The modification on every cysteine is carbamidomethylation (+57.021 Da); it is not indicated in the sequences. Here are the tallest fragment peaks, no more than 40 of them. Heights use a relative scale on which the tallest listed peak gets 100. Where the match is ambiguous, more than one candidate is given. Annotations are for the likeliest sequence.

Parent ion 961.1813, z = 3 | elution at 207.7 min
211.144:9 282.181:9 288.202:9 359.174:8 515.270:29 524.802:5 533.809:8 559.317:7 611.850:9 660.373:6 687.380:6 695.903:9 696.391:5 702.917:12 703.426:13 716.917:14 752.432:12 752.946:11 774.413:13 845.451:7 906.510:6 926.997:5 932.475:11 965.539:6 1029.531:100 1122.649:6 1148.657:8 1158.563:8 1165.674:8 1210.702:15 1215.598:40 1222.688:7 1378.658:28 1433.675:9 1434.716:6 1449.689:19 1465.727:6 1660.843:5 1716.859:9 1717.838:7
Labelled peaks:
| m/z | ion |
|---|---|
| 288.202 | y2 +LR |
| 559.317 | y5 +AAE |
| 687.380 | y6 +Q |
| 774.413 | y7 +S |
| 845.451 | y8 +A |
| 932.475 | y9 +S |
| 1029.531 | y10 +P |
| 515.270 | y10 2+ |
| 1158.563 | y11 +E |
| 1215.598 | y12 +G |
| 1378.658 | y13 +Y |
| 1449.689 | y14 +A |
| 1716.859 | y17 +GPI |
| 965.539 | b8 |
| 533.809 | b9 2+ +T |
| 1165.674 | b10 +V |
| 1222.688 | b11 +G |
| 611.850 | b11 2+ |
| 660.373 | b12 2+ +P |
| 716.917 | b13 2+ +I |
| 752.432 | b14 2+ +A |
| 926.997 | b17 2+ +YGE |
| 524.802 | b9-H2O 2+ |
| 1148.657 | b10-NH3 |
| 211.144 | internal PI |
| 282.181 | internal PIA |
Best candidate: (carb)-LPAKYVIHTVGPIAYGEPSASQAAELR
Estimated confidence: high
Mods: carbamylation on the N-terminus
Chemical formula: C130H205N35O39
Calculated monoisotopic mass: 2880.5134 Da
Precursor error: +3.0 ppm
Matched intensity: 77%
Backbone bonds with an ion: 16 of 26
From protein: ADP-ribose glycohydrolase MACROD1 (MACROD1, Q9BQ69)
Neutral mass: 2880.522 Da
Order taken from the database: L1-H8, A23-E25, L26-R27

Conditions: Sample: Homo sapiens. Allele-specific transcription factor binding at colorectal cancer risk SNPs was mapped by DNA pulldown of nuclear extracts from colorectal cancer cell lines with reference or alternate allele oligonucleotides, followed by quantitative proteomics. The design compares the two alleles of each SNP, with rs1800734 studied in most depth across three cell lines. Sample conditions: strain: LoVo. For digestion, trypsin was used. Precursors were fragmented using HCD.